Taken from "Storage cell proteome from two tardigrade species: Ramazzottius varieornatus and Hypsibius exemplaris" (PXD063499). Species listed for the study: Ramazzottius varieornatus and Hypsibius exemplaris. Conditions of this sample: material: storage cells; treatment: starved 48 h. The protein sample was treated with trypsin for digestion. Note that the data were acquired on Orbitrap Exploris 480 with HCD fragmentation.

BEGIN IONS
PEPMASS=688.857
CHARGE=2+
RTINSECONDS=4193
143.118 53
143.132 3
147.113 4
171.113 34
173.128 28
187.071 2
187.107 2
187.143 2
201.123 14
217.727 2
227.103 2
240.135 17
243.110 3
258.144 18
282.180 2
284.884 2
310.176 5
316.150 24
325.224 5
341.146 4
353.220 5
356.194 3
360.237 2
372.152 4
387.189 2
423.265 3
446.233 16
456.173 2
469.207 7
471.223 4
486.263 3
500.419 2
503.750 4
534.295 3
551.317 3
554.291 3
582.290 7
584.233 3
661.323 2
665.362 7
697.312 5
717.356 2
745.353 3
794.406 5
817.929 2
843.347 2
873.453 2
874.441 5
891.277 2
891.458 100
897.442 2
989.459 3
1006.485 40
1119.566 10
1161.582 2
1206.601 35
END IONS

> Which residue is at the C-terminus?
K, that is, lysine.

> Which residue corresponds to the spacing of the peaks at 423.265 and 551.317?
The residue mass of glutamine (Q) is 128.059, which matches the gap of 128.052.

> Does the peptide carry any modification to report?
No modification to report.

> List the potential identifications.
AVSLDPENQLYK
Probability: 99%

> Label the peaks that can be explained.
y1 147.113 | y2 310.176 | y3 423.265 | y4 551.317 | y5 665.362 | y6 794.406 | y7 891.458 | y7(2+) 446.233 | y8 1006.485 | y8(2+) 503.750 | y9 1119.566 | y10 1206.601 | b2 171.113 | b3 258.144 | y4-NH3 534.295 | y7-H2O 873.453 | y8-NH3 989.459 | b3-H2O 240.135 | b4-H2O 353.220 | a2 143.118 | int SL-CO 173.128 | int VS 187.107 | int SL 201.123 | int PE 227.103 | int NQ 243.110 | int SLD 316.150 | int PEN 341.146 | int NQL 356.194 | int ENQ 372.152 | int DPEN 456.173 | int PENQ 469.207 | int PENQL 582.290 | int PENQLY 745.353

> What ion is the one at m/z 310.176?
m/z 310.176 corresponds to y2, i.e. the last 2 residues (YK), charge 1+.

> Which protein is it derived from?
Uncharacterized protein (RvY_03446-1, A0A1D1UNW3, Ramazzottius varieornatus), residues 202 to 213.